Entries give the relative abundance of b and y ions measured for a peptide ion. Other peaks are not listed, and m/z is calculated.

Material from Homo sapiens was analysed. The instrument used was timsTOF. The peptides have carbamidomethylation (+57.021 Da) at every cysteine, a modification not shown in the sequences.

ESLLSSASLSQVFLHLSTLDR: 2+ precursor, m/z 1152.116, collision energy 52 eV
504.278 | 656 y4
530.282 | 637 b5
591.310 | 627 y5
688.351 | 588 b7
704.394 | 696 y6
775.383 | 999 b8
841.453 | 715 y7
954.537 | 568 y8
1101.605 | 539 y9
1200.674 | 343 y10
1415.764 | 813 y12

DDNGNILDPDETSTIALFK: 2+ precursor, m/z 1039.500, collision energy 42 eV
402.126 | 842 b4
407.265 | 999 y3
478.302 | 774 y4
516.168 | 568 b5
629.253 | 891 b6
692.434 | 823 y6
742.337 | 735 b7
857.364 | 323 b8
1009.556 | 284 y9
1069.443 | 685 b10
1221.636 | 509 y11
1336.663 | 715 y12
1449.747 | 783 y13

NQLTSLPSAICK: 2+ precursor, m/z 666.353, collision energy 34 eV
243.109 | 287 b2
307.143 | 142 y2
356.193 | 252 b3
420.228 | 157 y3
457.241 | 127 b4
491.265 | 105 y4
544.273 | 117 b5
578.297 | 123 y5
657.357 | 94 b6
675.349 | 999 y6
788.433 | 236 y7
875.466 | 549 y8
976.513 | 717 y9
1089.597 | 109 y10

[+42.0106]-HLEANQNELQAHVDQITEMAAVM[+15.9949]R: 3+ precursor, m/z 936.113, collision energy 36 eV
493.241 | 462 b4
563.297 | 305 y5
645.807 | 553 b11(2+)
794.385 | 446 y14(2+)
924.428 | 826 y8
979.477 | 553 y17(2+)
1122.521 | 694 b19(2+)
1157.549 | 669 y20(2+)
1158.040 | 627 b20(2+)
1165.570 | 719 y10
1193.068 | 371 y21(2+)
1193.558 | 999 b21(2+)
1641.762 | 256 b14

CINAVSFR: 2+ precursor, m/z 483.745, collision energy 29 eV
388.165 | 809 b3
409.219 | 560 y3
459.202 | 370 b4
508.288 | 999 y4
579.325 | 280 y5
693.368 | 904 y6
806.452 | 470 y7

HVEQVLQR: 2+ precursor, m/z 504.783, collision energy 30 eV
237.135 | 91 b2
303.178 | 240 y2
416.262 | 96 y3
494.236 | 175 b4
515.330 | 295 y4
593.304 | 189 b5
643.389 | 563 y5
706.388 | 105 b6
772.431 | 884 y6
834.447 | 139 b7
871.500 | 999 y7

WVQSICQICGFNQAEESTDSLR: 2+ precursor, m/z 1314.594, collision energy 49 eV
490.262 | 999 y4
774.360 | 765 b6
1015.503 | 765 b8
1249.566 | 396 y11
1692.762 | 531 b14

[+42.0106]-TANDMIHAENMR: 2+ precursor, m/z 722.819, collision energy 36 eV
329.146 | 405 b3
420.202 | 205 y3
444.173 | 389 b4
549.245 | 209 y4
575.213 | 470 b5
620.282 | 703 y5
688.297 | 140 b6
757.341 | 999 y6
825.356 | 233 b7
870.425 | 333 y7
896.393 | 143 b8
1001.466 | 221 y8
1025.436 | 233 b9
1116.492 | 168 y9
1230.535 | 199 y10
1270.519 | 165 b11

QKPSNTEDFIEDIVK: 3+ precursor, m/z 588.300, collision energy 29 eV
328.672 | 721 b6(2+)
358.713 | 458 y6(2+)
441.246 | 366 b4
450.707 | 482 b8(2+)
474.292 | 439 y4
554.282 | 551 y9(2+)
555.289 | 356 b5
603.335 | 346 y5
656.336 | 214 b6
716.419 | 999 y6
753.870 | 424 y13(2+)
785.379 | 482 b7
863.487 | 575 y7
900.406 | 229 b8
978.514 | 249 y8
1047.474 | 327 b9
1107.557 | 478 y9
1208.604 | 409 y10
1409.679 | 141 y12
1506.732 | 268 y13